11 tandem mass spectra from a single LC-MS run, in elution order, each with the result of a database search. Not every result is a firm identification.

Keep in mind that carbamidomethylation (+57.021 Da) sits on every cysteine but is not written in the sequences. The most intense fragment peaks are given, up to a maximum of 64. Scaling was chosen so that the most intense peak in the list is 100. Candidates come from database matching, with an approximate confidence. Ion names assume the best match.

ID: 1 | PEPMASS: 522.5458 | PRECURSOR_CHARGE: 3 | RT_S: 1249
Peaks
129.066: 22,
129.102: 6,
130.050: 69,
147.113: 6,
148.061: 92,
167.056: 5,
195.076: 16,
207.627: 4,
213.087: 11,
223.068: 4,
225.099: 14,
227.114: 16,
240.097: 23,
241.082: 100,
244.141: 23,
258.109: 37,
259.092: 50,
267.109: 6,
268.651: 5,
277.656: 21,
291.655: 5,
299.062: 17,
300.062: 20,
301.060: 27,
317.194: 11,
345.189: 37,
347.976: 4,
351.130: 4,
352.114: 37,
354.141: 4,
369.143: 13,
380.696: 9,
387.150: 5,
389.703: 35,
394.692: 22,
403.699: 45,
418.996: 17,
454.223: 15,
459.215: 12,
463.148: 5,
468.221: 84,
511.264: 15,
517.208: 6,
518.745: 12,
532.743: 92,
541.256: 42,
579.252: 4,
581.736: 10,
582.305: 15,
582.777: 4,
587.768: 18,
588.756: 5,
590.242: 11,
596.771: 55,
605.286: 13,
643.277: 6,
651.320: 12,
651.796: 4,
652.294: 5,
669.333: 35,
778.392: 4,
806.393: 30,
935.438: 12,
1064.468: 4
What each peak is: [(148.061, "y(1)"), (244.141, "b(2)"), (345.189, "b(3)"), (517.208, "b(9)++"), (581.736, "b(10)++"), (130.050, "y(1)-H2O"), (258.109, "y(2)-H2O"), (259.092, "y(2)-NH3"), (387.150, "y(3)-NH3"), (227.114, "b(2)-NH3"), (511.264, "b(5)-H3PO4"), (582.305, "b(6)-H3PO4"), (291.655, "b(6)-H3PO4++"), (669.333, "b(7)-H3PO4"), (806.393, "b(8)-H3PO4"), (403.699, "b(8)-H3PO4++"), (935.438, "b(9)-H3PO4"), (468.221, "b(9)-H3PO4++"), (1064.468, "b(10)-H3PO4"), (532.743, "b(10)-H3PO4++"), (596.771, "b(11)-H3PO4++"), (317.194, "a(3)"), (225.099, "int(SH)"), (267.109, "int(HE)"), (354.141, "int(SHE)")]
Interpretation: SRTPS[+79.9663]ASHEEQQE [probable] or SRTPSAS[+79.9663]HEEQQE [unlikely]
Modifications: phosphorylation on S5; Organism: Mus musculus

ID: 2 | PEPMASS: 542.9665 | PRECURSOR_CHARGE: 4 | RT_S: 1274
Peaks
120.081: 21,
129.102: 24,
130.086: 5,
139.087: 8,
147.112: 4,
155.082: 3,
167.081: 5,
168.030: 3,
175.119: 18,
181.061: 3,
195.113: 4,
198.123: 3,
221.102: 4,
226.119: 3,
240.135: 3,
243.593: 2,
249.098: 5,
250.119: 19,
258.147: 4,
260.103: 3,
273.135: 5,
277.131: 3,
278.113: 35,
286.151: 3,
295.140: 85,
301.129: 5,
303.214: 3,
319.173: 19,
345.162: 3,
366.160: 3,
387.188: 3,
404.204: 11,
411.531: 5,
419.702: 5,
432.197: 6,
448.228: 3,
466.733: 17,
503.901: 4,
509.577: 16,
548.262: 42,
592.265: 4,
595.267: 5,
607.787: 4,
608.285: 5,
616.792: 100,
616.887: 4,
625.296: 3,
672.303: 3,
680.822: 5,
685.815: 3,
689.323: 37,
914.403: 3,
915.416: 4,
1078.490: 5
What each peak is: no assignments
Interpretation: unknown

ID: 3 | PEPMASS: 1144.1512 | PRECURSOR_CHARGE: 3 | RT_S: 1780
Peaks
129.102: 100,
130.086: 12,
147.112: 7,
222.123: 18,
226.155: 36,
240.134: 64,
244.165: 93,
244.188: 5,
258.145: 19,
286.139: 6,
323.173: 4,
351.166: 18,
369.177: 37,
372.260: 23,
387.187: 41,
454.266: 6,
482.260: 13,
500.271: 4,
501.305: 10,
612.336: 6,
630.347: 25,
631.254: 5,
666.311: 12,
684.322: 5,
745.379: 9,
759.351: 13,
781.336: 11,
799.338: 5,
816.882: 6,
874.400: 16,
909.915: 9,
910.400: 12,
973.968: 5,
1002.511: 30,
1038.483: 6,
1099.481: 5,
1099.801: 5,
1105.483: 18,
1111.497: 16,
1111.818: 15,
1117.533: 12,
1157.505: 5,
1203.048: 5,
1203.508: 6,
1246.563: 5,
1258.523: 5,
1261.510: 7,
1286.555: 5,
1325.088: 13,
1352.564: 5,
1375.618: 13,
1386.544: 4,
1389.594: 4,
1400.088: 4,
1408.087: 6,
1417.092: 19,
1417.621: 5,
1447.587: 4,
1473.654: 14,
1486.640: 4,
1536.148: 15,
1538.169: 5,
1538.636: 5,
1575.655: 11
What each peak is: no assignments
Interpretation: no confident match

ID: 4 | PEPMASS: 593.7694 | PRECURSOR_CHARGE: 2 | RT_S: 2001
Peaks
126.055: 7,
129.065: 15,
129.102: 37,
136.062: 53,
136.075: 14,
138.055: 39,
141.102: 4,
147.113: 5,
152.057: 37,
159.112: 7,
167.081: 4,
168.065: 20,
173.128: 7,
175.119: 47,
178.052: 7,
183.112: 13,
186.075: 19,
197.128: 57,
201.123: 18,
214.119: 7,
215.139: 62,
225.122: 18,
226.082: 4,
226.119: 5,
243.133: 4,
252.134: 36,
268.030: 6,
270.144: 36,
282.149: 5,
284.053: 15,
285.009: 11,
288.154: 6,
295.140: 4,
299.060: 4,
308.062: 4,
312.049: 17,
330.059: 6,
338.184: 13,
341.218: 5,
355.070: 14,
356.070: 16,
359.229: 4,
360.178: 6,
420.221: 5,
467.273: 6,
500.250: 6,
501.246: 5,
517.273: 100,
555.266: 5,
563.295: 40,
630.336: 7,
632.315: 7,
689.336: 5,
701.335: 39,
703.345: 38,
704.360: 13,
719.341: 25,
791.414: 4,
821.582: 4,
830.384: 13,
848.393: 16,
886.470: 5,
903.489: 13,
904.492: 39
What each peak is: no assignments
Interpretation: none found

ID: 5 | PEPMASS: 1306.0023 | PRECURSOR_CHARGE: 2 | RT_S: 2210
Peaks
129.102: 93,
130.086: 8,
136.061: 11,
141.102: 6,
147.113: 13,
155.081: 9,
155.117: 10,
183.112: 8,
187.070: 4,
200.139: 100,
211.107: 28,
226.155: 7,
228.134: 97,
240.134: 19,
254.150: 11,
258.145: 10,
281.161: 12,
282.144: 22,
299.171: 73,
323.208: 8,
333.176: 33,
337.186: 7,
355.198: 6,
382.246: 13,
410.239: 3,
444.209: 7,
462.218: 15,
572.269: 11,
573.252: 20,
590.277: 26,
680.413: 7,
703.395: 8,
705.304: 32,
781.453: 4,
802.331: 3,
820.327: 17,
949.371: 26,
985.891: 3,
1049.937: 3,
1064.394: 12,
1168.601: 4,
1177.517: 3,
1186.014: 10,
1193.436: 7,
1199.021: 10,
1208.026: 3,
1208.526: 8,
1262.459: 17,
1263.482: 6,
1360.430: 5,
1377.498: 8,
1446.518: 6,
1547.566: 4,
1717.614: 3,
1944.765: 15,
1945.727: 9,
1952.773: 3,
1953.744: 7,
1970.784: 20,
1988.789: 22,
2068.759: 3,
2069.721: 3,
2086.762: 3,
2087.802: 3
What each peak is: [(147.113, "y(1)"), (333.176, "y(3)"), (462.218, "y(4)"), (590.277, "y(5)"), (705.304, "y(6)"), (820.327, "y(7)"), (949.371, "y(8)"), (1064.394, "y(9)"), (1193.436, "y(10)"), (1360.430, "y(11)"), (228.134, "b(2)"), (299.171, "b(3)"), (680.413, "b(7)"), (781.453, "b(8)"), (129.102, "y(1)-H2O"), (130.086, "y(1)-NH3"), (258.145, "y(2)-H2O"), (444.209, "y(4)-H2O"), (572.269, "y(5)-H2O"), (573.252, "y(5)-NH3"), (1262.459, "y(11)-H3PO4"), (1377.498, "y(12)-H3PO4"), (2086.762, "y(19)-H3PO4"), (211.107, "b(2)-NH3"), (281.161, "b(3)-H2O"), (282.144, "b(3)-NH3"), (410.239, "b(4)-NH3"), (200.139, "a(2)"), (155.081, "int(PG)"), (187.070, "int(EG)"), (226.155, "int(KP)"), (254.150, "int(PGV)"), (355.198, "int(PGVT)"), (382.246, "int(KPGV)")]
Interpretation: NLAKPGVTS[+79.9663]TSDS[+79.9663]EDEDDQEGEK [possible] or NLAKPGVTSTS[+79.9663]DS[+79.9663]EDEDDQEGEK [unlikely] or NLAKPGVTST[+79.9663]SDS[+79.9663]EDEDDQEGEK [unlikely]
Organism: Mus musculus

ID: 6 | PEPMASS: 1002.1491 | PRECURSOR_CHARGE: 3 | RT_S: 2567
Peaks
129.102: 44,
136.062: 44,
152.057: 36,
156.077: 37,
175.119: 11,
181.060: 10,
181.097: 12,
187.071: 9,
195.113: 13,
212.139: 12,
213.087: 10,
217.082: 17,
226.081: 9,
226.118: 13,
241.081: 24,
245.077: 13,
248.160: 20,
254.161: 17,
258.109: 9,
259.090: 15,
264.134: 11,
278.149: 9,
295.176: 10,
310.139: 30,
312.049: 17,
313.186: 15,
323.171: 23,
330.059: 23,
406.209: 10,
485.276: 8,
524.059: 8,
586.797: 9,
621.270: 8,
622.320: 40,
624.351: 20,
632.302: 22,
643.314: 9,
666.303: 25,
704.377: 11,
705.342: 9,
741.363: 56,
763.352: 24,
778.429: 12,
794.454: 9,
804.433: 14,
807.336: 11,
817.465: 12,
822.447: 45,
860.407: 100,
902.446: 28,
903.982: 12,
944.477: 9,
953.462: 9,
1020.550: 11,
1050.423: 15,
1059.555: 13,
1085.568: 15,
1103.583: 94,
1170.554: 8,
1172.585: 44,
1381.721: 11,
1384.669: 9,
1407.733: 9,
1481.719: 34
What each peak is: [(156.077, "y(1)"), (666.303, "y(6)"), (763.352, "y(7)"), (860.407, "y(8)"), (1172.585, "y(11)"), (586.797, "y(11)++"), (1384.669, "y(13)"), (1481.719, "y(14)"), (741.363, "y(14)++"), (902.446, "y(17)++"), (254.161, "b(2)"), (624.351, "b(6)"), (822.447, "b(8)"), (1020.550, "b(10)"), (704.377, "b(7)-NH3"), (804.433, "b(8)-H2O"), (1103.583, "b(11)-H3PO4"), (794.454, "a(8)"), (195.113, "int(PP)"), (213.087, "int(PD)"), (226.118, "int(PQ)"), (295.176, "int(PSK-H2O)"), (310.139, "int(PPD)"), (313.186, "int(PSK)"), (323.171, "int(PPQ)"), (622.320, "int(PPDPSK)"), (632.302, "int(PPQPPD)")]
Interpretation: RPTTPAPTPTT[+79.9663]PPQPPDPSKPPPGPMQH [probable]
Modifications: phosphorylation on T11; Organism: Mus musculus

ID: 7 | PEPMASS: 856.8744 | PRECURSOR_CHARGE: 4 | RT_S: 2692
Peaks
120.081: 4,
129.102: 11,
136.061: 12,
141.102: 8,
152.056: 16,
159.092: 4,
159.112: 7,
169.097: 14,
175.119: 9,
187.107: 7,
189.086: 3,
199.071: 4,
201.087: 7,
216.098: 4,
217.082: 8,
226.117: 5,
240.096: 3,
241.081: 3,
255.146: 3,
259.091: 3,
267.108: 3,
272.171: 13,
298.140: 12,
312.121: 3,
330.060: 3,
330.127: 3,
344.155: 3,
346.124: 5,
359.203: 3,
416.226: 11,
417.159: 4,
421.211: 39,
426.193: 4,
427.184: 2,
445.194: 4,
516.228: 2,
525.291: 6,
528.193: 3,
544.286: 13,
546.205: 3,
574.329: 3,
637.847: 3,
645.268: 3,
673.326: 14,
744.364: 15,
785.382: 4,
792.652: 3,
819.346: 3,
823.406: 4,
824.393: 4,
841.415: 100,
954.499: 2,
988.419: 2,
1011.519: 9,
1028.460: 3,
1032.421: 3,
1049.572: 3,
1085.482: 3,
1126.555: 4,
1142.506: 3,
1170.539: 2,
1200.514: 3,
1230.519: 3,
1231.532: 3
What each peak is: [(175.119, "y(1)"), (272.171, "y(2)"), (359.203, "y(3)"), (416.226, "y(4)"), (544.286, "y(5)"), (673.326, "y(6)"), (744.364, "y(7)"), (841.415, "y(8)"), (421.211, "y(8)++"), (954.499, "y(9)"), (1011.519, "y(10)"), (187.107, "b(2)"), (445.194, "b(4)"), (516.228, "b(5)"), (645.268, "b(6)"), (988.419, "b(9)"), (255.146, "y(2)-NH3"), (823.406, "y(8)-H2O"), (169.097, "b(2)-H2O"), (298.140, "b(3)-H2O"), (427.184, "b(4)-H2O"), (159.112, "a(2)"), (189.086, "int(TS)"), (199.071, "int(SE-H2O)"), (201.087, "int(EA)"), (216.098, "int(SQ)"), (217.082, "int(SE)"), (241.081, "int(EE-H2O)"), (259.091, "int(EE)"), (312.121, "int(EEA-H2O)"), (330.127, "int(EEA)"), (344.155, "int(SQQ)"), (346.124, "int(SEE)"), (417.159, "int(SEEA)"), (159.092, "imm(W)")]
Interpretation: VSEEAESQQWDTSKGDQVS[+79.9663]QNGLPAEQGSPR [possible] or VSEEAESQQWDTS[+79.9663]KGDQVSQNGLPAEQGSPR [unlikely] or VSEEAESQQWDT[+79.9663]SKGDQVSQNGLPAEQGSPR [unlikely]
Organism: Mus musculus

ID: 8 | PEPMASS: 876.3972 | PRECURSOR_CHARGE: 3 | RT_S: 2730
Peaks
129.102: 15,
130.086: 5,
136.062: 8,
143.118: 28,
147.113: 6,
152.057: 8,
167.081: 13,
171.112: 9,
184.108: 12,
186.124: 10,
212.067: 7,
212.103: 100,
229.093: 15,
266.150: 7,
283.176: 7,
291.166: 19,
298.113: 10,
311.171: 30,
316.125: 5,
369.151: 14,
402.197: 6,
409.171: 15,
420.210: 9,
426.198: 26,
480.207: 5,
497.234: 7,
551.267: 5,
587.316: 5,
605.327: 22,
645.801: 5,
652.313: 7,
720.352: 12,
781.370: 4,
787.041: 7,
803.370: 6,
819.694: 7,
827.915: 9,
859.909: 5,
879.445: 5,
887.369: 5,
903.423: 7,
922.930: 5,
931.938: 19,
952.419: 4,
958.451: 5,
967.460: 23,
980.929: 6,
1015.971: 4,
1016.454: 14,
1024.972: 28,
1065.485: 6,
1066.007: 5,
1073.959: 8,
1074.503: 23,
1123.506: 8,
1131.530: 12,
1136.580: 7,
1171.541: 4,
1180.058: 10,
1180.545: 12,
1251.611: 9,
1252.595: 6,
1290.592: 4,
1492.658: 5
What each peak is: [(147.113, "y(1)"), (291.166, "y(3)"), (420.210, "y(4)"), (605.327, "y(6)"), (720.352, "y(7)"), (952.419, "y(17)++"), (980.929, "y(18)++"), (1016.454, "y(19)++"), (1073.959, "y(20)++"), (1123.506, "y(21)++"), (819.694, "y(23)+++"), (171.112, "b(2)"), (129.102, "y(1)-H2O"), (130.086, "y(1)-NH3"), (186.124, "y(2)-H2O"), (402.197, "y(4)-H2O"), (587.316, "y(6)-H2O"), (1290.592, "y(12)-H3PO4"), (645.801, "y(12)-H3PO4++"), (1492.658, "y(14)-H3PO4"), (803.370, "y(15)-H3PO4++"), (859.909, "y(16)-H3PO4++"), (903.423, "y(17)-H3PO4++"), (931.938, "y(18)-H3PO4++"), (967.460, "y(19)-H3PO4++"), (1024.972, "y(20)-H3PO4++"), (1074.503, "y(21)-H3PO4++"), (1131.530, "y(22)-H3PO4++"), (1180.058, "y(23)-H3PO4++"), (143.118, "a(2)"), (184.108, "int(PN-CO)"), (212.103, "int(PN)"), (311.171, "int(VPN)"), (426.198, "int(PNVD)"), (497.234, "int(PNVDA)")]
Interpretation: AVPNVDAGSIISDTERS[+79.9663]DDGKESGK [likely] or AVPNVDAGSIISDT[+79.9663]ERSDDGKESGK [unlikely]
Organism: Mus musculus

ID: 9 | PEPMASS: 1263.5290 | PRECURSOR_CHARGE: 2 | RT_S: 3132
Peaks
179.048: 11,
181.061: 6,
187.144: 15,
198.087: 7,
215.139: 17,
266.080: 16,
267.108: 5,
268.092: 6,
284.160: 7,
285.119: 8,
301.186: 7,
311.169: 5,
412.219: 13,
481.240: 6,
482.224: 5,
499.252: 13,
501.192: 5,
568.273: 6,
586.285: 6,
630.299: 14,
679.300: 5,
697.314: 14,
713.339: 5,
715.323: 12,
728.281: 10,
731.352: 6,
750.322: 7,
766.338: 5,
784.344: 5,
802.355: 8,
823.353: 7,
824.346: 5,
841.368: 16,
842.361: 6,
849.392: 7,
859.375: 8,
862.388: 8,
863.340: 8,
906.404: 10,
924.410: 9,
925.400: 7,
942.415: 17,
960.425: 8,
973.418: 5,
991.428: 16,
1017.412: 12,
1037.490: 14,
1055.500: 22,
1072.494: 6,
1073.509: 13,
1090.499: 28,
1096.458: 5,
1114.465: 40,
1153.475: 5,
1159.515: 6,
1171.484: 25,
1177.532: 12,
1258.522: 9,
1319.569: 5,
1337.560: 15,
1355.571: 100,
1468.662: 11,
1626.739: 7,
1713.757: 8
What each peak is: [(179.048, "y(1)"), (266.080, "y(2)"), (863.340, "y(7)"), (1017.412, "y(9)"), (1114.465, "y(10)"), (1258.522, "y(12)"), (1468.662, "y(14)"), (1713.757, "y(17)"), (215.139, "b(2)"), (1171.484, "b(11)"), (1355.571, "b(13)"), (1096.458, "y(10)-H2O"), (284.160, "b(3)-H3PO4"), (412.219, "b(4)-H3PO4"), (499.252, "b(5)-H3PO4"), (586.285, "b(6)-H3PO4"), (715.323, "b(7)-H3PO4"), (802.355, "b(8)-H3PO4"), (859.375, "b(9)-H3PO4"), (960.425, "b(10)-H3PO4"), (1073.509, "b(11)-H3PO4"), (1153.475, "b(11)-H2O"), (1337.560, "b(13)-H2O"), (942.415, "b(19)-H2O++"), (187.144, "a(2)")]
Interpretation: TLS[+79.9663]QSSESGTLPSGPPGHTMEVSC [possible] or TLSQS[+79.9663]SESGTLPSGPPGHTMEVSC [unlikely] or TLSQSS[+79.9663]ESGTLPSGPPGHTMEVSC [unlikely]
Organism: Mus musculus

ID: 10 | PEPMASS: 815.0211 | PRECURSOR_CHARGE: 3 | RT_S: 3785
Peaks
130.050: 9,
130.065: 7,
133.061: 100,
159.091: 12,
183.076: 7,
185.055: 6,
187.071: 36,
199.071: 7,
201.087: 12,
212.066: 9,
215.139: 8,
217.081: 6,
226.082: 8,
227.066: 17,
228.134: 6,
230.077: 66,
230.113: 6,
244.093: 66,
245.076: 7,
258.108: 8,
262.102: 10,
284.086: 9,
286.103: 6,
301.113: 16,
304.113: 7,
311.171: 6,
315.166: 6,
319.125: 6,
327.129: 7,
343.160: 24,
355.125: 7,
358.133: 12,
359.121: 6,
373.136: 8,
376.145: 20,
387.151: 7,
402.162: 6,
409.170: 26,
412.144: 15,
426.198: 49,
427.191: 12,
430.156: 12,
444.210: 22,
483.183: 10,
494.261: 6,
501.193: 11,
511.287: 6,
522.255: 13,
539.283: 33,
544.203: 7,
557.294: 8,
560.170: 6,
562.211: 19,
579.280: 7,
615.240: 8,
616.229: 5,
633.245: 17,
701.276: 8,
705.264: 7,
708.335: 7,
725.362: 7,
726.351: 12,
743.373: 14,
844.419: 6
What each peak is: no assignments
Interpretation: no reliable match

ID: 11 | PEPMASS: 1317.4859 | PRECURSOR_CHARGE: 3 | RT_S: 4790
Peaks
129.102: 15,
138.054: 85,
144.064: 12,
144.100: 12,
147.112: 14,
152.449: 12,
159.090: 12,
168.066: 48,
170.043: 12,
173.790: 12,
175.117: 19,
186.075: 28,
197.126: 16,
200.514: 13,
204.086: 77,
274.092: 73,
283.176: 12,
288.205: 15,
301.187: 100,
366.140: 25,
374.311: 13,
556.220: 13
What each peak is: no assignments
Interpretation: unidentified

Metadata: The specimen is from Mus musculus. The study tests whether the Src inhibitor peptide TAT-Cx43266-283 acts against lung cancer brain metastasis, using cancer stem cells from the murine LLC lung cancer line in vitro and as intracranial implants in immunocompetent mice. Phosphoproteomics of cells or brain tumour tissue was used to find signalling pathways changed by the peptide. Recorded for this sample: extract: phosphopeptides (titanium dioxide enrichment). Digestion of the proteins employed trypsin. The instrument used was Q Exactive.